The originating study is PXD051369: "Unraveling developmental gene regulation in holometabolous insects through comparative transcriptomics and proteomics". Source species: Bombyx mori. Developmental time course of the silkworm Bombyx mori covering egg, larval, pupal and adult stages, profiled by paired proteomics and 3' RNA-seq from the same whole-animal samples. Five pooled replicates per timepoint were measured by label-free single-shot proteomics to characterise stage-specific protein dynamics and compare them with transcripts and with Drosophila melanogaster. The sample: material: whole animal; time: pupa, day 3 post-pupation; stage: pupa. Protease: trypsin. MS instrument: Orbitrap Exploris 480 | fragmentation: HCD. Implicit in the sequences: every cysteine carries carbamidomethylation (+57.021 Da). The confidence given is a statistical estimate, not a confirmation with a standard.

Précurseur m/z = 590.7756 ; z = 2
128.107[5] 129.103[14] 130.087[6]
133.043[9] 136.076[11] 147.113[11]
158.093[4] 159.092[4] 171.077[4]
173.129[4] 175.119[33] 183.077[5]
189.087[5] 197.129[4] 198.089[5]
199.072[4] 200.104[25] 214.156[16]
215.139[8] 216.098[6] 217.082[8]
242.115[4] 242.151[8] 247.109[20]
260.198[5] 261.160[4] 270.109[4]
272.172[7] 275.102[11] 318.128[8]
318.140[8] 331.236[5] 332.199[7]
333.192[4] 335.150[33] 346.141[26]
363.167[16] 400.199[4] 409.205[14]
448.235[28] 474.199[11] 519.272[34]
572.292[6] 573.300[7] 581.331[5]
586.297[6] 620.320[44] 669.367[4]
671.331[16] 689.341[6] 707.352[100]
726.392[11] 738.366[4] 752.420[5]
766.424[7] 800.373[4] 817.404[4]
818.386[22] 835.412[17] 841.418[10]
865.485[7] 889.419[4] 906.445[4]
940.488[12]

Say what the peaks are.
y(1) (175.12) | y(2) (335.15) | y(3) (448.24) | y(4) (519.27) | y(5) (620.32) | y(6) (707.35) | y(7) (835.41) | y(8) (906.45) | b(2) (275.10) | b(3) (346.14) | b(4) (474.20) | y(1)-NH3 (158.09) | y(2)-NH3 (318.13) | y(6)-H2O (689.34) | y(7)-H2O (817.40) | y(7)-NH3 (818.39) | y(7)-H2O++ (409.21) | y(8)-NH3 (889.42) | a(2) (247.11) | int(ST-H2O) (171.08) | int(ST) (189.09) | int(QS-H2O) (198.09) | int(AQ) (200.10) | int(QS) (216.10) | int(YAQ) (363.17) | immonium C(cam) (133.04) | immonium Y (136.08)

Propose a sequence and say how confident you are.
1. [Gln->pyro-Glu]-QYAQSTAICR, high